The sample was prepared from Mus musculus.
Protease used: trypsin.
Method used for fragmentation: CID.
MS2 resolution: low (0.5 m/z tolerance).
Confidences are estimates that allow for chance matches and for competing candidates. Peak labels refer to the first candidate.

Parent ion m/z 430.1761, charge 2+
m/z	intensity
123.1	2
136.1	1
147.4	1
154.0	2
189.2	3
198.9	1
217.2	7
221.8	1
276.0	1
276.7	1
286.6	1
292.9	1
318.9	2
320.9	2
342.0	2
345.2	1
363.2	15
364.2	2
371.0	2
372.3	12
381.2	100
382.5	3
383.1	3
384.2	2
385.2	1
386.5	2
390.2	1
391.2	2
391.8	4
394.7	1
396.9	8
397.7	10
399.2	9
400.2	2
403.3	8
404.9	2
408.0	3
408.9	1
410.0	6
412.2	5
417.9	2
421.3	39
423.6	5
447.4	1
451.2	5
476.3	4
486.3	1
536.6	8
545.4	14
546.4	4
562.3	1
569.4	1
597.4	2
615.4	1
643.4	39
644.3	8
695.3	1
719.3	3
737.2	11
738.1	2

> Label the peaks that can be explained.
363.2 → y3 +SEK
476.3 → y4 +L
643.4 → y5 +S(ph)
217.2 → b2 +SE
545.4 → y5-H3PO4
399.2 → b4-H3PO4
486.3 → b5-H3PO4
189.2 → a2
381.2 → p-H3PO4^2
421.3 → p-H2O^2
364.2 → y3 isotope
400.2 → b4-H3PO4 isotope
546.4 → y5-H3PO4 isotope
644.3 → y5 isotope

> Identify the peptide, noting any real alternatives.
SES(ph)LSEK
How sure: almost certain

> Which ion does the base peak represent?
The signal at m/z 381.2 corresponds to p-H3PO4^2, namely the whole peptide after loss of phosphoric acid.